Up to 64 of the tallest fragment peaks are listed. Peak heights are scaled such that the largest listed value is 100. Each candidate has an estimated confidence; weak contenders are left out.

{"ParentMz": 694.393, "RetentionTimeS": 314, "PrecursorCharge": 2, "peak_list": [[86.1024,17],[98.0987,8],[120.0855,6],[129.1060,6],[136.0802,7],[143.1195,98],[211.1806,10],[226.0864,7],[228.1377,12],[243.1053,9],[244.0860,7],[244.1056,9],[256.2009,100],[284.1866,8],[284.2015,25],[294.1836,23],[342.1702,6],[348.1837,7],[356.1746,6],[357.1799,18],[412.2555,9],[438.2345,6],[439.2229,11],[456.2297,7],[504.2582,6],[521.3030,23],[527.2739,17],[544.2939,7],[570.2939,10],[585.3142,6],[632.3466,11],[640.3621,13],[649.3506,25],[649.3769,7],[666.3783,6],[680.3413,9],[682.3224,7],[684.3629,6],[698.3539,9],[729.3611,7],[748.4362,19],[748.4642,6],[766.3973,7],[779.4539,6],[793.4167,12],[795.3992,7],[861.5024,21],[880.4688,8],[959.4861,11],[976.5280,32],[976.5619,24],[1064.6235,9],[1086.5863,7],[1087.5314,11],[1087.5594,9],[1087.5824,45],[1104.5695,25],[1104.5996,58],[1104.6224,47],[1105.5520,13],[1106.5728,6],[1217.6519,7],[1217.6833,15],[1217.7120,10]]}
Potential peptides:
- (+57.02)-IIQDLVQNIFK (80%)
Observed mass: 1386.771 Da
Assigned peaks: 294.18 y2; 521.30 y4; 649.38 y5; 748.44 y6; 861.50 y7; 976.56 y8; 1104.60 y9; 1217.68 y10; 284.20 b2; 412.26 b3; 527.27 b4; 640.36 b5; 632.35 y5-NH3; 1086.59 y9-H2O; 1087.58 y9-NH3; 544.29 y9-NH3^2; 143.12 a1; 256.20 a2

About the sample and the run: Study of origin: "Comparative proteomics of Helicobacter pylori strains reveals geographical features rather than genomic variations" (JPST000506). The sample: organism: Helicobacter pylori. Digested with trypsin.